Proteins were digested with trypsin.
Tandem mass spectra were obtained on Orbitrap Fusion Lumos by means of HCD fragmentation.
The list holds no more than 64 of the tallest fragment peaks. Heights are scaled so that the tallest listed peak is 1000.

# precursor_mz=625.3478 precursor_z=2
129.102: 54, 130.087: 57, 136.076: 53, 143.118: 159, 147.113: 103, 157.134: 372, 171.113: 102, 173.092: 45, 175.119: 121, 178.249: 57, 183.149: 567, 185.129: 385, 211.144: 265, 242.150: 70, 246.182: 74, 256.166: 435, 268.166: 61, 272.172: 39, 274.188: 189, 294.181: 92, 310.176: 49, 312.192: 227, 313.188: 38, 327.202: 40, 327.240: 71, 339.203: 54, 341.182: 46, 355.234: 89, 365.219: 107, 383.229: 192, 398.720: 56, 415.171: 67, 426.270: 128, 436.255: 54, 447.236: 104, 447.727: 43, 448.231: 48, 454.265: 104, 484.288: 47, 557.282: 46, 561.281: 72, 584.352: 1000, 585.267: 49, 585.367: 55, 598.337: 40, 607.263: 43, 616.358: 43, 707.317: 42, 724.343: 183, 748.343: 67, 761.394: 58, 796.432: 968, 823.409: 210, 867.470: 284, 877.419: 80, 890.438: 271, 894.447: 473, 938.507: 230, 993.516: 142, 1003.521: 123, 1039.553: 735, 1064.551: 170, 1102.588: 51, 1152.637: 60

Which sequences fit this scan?
- PITAAPDPVAAAR (prob. 0.99)

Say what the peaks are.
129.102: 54 [unassigned], 130.087: 57 [unassigned], 136.076: 53 [unassigned], 143.118: 159 [internal VA-CO], 147.113: 103 [unassigned], 157.134: 372 [unassigned], 171.113: 102 [internal VA], 173.092: 45 [internal TA], 175.119: 121 [y1], 178.249: 57 [unassigned], 183.149: 567 [a2], 185.129: 385 [unassigned], 211.144: 265 [b2], 242.150: 70 [internal VAA], 246.182: 74 [unassigned], 256.166: 435 [unassigned], 268.166: 61 [internal PVA], 272.172: 39 [unassigned], 274.188: 189 [unassigned], 294.181: 92 [b3-H2O], 310.176: 49 [unassigned], 312.192: 227 [b3], 313.188: 38 [internal VAAA], 327.202: 40 [unassigned], 327.240: 71 [unassigned], 339.203: 54 [internal PVAA], 341.182: 46 [internal TAAP], 355.234: 89 [a4], 365.219: 107 [b4-H2O], 383.229: 192 [b4], 398.720: 56 [y8^2+], 415.171: 67 [unassigned], 426.270: 128 [a5], 436.255: 54 [b5-H2O], 447.236: 104 [unassigned], 447.727: 43 [unassigned], 448.231: 48 [unassigned], 454.265: 104 [b5], 484.288: 47 [unassigned], 557.282: 46 [unassigned], 561.281: 72 [unassigned], 584.352: 1000 [y6], 585.267: 49 [unassigned], 585.367: 55 [unassigned], 598.337: 40 [unassigned], 607.263: 43 [unassigned], 616.358: 43 [unassigned], 707.317: 42 [unassigned], 724.343: 183 [unassigned], 748.343: 67 [unassigned], 761.394: 58 [unassigned], 796.432: 968 [y8], 823.409: 210 [unassigned], 867.470: 284 [y9], 877.419: 80 [unassigned], 890.438: 271 [unassigned], 894.447: 473 [unassigned], 938.507: 230 [y10], 993.516: 142 [unassigned], 1003.521: 123 [unassigned], 1039.553: 735 [y11], 1064.551: 170 [unassigned], 1102.588: 51 [unassigned], 1152.637: 60 [y12]

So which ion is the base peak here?
m/z 584.352 is y6: the last 6 residues (PVAAAR), charge 1+.

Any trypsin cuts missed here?
None.

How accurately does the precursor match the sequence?
Theory gives m/z 625.3486; the error is then -1.3 ppm.